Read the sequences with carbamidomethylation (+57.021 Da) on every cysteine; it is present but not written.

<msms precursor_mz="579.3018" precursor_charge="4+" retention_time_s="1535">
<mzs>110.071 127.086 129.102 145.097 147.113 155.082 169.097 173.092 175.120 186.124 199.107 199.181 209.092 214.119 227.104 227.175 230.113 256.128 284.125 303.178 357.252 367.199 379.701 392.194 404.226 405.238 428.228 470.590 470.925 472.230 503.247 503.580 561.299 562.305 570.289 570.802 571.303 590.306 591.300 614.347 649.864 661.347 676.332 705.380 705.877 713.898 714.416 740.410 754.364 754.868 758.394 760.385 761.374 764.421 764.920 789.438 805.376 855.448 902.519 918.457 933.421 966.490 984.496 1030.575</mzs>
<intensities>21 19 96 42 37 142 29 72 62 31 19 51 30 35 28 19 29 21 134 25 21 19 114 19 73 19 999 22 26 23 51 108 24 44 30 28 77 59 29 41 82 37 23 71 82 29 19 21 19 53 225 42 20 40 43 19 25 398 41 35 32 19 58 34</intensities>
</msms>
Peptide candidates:
* VNSAANTETQAASAFHTQKPLK	0.90
Formula: C99H160N30O34; Calculated monoisotopic mass: 2313.1713 Da; Error: +2.9 ppm; Bonds covered: 7 of 21; Species: Mus musculus; Measured neutral mass: 2313.178 Da; Order taken from the database: V1-N2, S3-E8, A12-K19, P20-L21
Fragment assignments: [(147.113, "y1"), (357.252, "y3"), (614.347, "y11^2"), (649.864, "y12^2"), (713.898, "y13^2"), (764.421, "y14^2"), (214.119, "b2"), (129.102, "y1-H2O"), (705.380, "y13-NH3^2"), (284.125, "b3-NH3"), (186.124, "a2"), (110.071, "imm H"), (705.877, "y13-NH3^2 13C"), (764.920, "y14^2 13C")]
Probable co-eluting peptide: ATEPPAWTGAR, charge 2, m/z 578.79; its peaks: b2 173.092, y1 175.120, y3 303.178, y4 404.226, y5 590.306, y6 661.347, y7 758.394, y8 855.448, y9 984.496

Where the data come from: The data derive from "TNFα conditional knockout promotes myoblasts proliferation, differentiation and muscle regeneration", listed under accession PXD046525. The sample originates from Mus musculus. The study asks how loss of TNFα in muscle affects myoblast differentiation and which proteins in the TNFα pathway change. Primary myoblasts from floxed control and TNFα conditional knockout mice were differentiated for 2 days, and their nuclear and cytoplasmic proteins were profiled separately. The sample: material: primary myoblasts; genotype: floxed control (Tnf flox); time: 2 days differentiation; extract: nuclear protein fraction. The protein sample was treated with trypsin for digestion. These are HCD spectra acquired on Orbitrap Exploris 480.